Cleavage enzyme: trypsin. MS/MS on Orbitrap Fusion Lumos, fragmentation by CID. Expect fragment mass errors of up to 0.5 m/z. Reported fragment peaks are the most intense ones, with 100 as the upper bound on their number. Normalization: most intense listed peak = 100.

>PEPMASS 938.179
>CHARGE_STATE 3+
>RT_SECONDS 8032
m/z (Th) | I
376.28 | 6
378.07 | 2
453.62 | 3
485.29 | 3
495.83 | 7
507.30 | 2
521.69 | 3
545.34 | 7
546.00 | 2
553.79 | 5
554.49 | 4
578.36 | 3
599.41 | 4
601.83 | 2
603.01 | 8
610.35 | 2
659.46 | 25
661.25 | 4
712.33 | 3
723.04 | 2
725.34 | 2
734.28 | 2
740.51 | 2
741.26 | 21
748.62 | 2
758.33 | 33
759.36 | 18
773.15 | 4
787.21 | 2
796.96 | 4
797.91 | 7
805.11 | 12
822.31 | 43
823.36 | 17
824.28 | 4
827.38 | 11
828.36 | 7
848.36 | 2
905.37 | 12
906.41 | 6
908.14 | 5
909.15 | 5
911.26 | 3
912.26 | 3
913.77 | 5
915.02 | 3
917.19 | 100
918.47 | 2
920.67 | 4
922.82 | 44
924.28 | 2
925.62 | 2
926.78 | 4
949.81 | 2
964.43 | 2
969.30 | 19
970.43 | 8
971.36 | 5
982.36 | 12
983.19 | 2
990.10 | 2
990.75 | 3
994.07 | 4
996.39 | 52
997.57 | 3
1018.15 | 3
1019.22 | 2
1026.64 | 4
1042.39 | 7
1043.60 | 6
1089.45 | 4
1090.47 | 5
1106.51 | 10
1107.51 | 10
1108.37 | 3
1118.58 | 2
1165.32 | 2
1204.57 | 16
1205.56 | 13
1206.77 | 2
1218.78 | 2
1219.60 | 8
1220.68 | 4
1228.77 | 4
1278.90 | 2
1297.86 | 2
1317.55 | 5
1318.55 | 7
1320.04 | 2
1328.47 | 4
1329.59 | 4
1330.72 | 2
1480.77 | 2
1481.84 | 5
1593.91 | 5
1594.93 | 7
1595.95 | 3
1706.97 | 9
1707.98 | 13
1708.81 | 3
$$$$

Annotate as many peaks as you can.
376.28 is y1+ | 485.29 is y6++ | 507.30 is y2+ | 553.79 is y7++ | 578.36 is y3+ | 599.41 is b3+ | 659.46 is b9++ | 712.33 is b4+ | 725.34 is y4+ | 741.26 is b10++ | 805.11 is y11++ | 822.31 is y5+ | 823.36 is y5+ M+1 | 827.38 is b5+ | 922.82 is b13++ | 969.30 is y6+ | 970.43 is y6+ M+1 | 996.39 is b14++ | 1106.51 is y7+ | 1107.51 is y16++ | 1204.57 is b8+ | 1205.56 is b8+ M+1 | 1219.60 is y8+ | 1220.68 is y8+ M+1 | 1480.77 is b10+ | 1593.91 is b11+ | 1706.97 is b12+

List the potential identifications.
  (tmt)-QLQLDYVDLYLIHFPM(ox)AMK(tmt) 0.95

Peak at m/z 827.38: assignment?
The ion observed at m/z 827.38 is b5+. It represents the first 5 residues (QLQLD), charge 1+.

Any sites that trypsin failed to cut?
No.